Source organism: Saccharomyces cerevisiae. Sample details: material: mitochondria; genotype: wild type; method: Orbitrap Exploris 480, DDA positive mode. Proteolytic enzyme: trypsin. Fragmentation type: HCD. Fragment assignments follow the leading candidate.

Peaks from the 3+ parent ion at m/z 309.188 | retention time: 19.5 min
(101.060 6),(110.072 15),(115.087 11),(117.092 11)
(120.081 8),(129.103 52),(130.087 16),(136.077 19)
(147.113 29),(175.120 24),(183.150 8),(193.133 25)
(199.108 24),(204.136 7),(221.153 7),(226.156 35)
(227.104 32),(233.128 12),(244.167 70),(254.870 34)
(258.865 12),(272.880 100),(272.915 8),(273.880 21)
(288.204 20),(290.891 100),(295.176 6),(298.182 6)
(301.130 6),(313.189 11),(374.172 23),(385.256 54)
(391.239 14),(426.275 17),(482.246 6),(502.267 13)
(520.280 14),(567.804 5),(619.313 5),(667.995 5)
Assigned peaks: 175.12 = y1, 193.13 = y3++, 226.16 = b2, 288.20 = y2, 295.18 = b3-H2O, 298.18 = y5-H2O++, 313.19 = b3, 385.26 = y3, 426.28 = b4
Rank 1: KPSLDPLR, very strong
Mods: none; Calculated monoisotopic mass: 924.5393 Da; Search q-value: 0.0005; Protein: DNA-directed RNA polymerase, mitochondrial (RPO41, P13433); Residues: 307-314; Species: Saccharomyces cerevisiae; Observed mass: 924.542 Da; Residues whose order the peaks leave open: K1-P2